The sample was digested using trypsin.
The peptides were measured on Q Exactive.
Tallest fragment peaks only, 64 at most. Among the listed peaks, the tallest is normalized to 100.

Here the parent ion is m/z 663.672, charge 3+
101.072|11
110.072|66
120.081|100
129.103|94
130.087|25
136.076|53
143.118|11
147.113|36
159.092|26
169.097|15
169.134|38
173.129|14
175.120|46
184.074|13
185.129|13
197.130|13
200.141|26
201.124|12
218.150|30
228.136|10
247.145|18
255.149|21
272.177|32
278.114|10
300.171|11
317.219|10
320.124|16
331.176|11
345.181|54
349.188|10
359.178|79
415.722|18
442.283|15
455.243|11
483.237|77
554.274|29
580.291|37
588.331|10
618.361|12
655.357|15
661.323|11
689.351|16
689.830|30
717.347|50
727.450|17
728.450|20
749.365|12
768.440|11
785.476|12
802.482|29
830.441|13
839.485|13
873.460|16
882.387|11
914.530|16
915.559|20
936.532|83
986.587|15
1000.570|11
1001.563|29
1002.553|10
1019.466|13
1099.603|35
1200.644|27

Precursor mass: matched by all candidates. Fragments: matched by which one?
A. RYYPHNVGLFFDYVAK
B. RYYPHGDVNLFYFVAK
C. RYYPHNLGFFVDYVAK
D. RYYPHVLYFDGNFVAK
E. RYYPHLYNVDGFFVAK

E fits best. Looking at matched b and y ions, we get 7 for A, 8 for B, 7 for C, 7 for D and 12 for E.

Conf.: firm
Assigned peaks: 110.072 [H immonium], 120.081 [F immonium], 129.103 [y1-H2O], 130.087 [y1-NH3], 136.076 [Y immonium], 147.113 [y1], 200.141 [y2-H2O], 201.124 [y2-NH3], 218.150 [y2], 247.145 [int. FV], 278.114 [int. YN], 317.219 [y3], 320.124 [int. DGF], 359.178 [b5++], 415.722 [b6++], 455.243 [a3], 483.237 [b3], 554.274 [b8++], 580.291 [b4], 661.323 [b10++], 689.351 [a5], 689.830 [b11++], 717.347 [b5], 830.441 [b6]